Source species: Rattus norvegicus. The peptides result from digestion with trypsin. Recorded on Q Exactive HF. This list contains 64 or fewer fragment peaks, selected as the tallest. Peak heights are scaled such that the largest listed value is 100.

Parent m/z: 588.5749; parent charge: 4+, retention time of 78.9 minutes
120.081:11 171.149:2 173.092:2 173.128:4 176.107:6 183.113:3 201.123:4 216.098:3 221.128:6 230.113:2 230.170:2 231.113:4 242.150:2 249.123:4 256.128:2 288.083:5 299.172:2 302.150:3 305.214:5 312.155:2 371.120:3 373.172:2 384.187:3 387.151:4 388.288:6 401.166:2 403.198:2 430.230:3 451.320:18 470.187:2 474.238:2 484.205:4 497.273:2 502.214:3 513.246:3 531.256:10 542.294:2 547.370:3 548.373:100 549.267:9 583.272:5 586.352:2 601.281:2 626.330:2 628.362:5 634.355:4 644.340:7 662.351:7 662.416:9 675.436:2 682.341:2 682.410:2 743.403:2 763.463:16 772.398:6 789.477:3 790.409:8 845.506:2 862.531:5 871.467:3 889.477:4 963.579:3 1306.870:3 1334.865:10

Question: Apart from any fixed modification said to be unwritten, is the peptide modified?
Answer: Yes, specifically a TMTpro tag on K20.

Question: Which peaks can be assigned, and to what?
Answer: y1+ 451.320, y2+ 548.373, y3+ 662.416, y4+ 763.463, y5+ 862.531, y6+ 963.579, b2+ 249.123, b6+ 549.267, b7+ 662.351, b8+ 790.409, b9+ 889.477, y5-NH3+ 845.506, b2-H2O+ 231.113, b3-H2O+ 302.150, b4-H2O+ 403.198, b5-H2O+ 474.238, b6-H2O+ 531.256, b7-H2O+ 644.340, b8-H2O+ 772.398, b9-H2O+ 871.467, a2+ 221.128, a7+ 634.355, internal TA 173.092, internal TV-CO 173.128, internal TV-H2O 183.113, internal TV 201.123, internal TN 216.098, internal TAG 230.113, internal IQ 242.150, internal GDD 288.083, internal GIQ 299.172, internal VGDD 387.151, internal GDDL 401.166, immonium F 120.081, tag ion 305.214

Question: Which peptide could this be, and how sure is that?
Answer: FTATAGIQVVGDDLTVTNPK[+304.2071] [99%]

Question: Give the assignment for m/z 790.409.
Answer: Assignment for m/z 790.409: b8+, i.e. the first 8 residues (FTATAGIQ), charge 1+.

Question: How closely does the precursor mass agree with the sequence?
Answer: Referenced to the computed m/z of 588.5749, the error is 0.0 ppm.

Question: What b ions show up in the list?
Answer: b2, b6, b7, b8 and b9.